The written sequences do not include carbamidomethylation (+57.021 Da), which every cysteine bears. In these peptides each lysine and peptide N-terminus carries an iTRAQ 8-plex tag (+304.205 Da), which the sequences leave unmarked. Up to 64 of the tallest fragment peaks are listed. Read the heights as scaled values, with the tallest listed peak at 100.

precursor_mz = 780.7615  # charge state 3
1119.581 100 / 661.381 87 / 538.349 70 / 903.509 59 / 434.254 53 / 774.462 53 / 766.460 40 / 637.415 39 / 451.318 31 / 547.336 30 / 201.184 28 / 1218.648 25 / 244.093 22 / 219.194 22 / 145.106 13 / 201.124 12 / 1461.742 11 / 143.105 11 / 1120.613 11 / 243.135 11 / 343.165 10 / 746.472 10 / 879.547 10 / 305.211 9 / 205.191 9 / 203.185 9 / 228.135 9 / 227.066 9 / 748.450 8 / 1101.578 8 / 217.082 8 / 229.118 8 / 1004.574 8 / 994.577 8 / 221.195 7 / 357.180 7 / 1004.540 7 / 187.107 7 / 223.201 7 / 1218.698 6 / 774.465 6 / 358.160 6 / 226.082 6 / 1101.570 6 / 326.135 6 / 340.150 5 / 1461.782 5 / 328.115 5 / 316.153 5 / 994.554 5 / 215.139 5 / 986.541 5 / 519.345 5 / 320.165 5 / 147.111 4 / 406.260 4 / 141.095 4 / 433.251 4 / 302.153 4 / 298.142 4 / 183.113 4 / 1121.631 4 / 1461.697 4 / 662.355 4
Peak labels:
y1: 451.318
y2: 538.349
y3: 637.415
y4: 766.460
y5: 879.547
y6: 994.577
b1: 434.254
b2: 547.336
b3: 661.381
b4: 774.465
b5: 903.509
b7: 1119.581
b8: 1218.648
b10: 1461.742
y4-H2O: 748.450
b6-H2O: 986.541
b7-H2O: 1101.570
a1: 406.260
a2: 519.345
a4: 746.472
internal VS: 187.107
internal DI-CO: 201.124
internal LE-CO: 215.139
internal TD: 217.082
internal LN: 228.135
internal DI: 229.118
internal LE: 243.135
internal QD: 244.093
internal DIE-H2O: 340.150
internal DIE: 358.160
tag ion: 305.211
Sequence: ELNLETDVQDIEVSK
Estimated confidence: 0.99
Runners-up: nothing close
Mods: only the fixed ones | Chemical formula: C87[13C]14H170N24[15N]2O36 | Calculated monoisotopic mass: 2339.2681 Da | Explained intensity: 70% | From protein: Plasminogen (PLG, A0ABI7ZLQ3) | Measured neutral mass: 2339.263 Da | Order not shown by the fragments: T6-D7

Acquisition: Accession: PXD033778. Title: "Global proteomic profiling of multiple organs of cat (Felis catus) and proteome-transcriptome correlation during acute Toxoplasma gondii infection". Source organism: Felis catus. Tissue lysed in urea/thiourea, trypsin digestion, 8-plex iTRAQ labelling, SCX into 20 fractions, nanoLC on C18, TripleTOF 5600 data-dependent acquisition. Sample details: time: 7 days post-infection. The sample was digested using trypsin. MS instrument: TripleTOF 5600.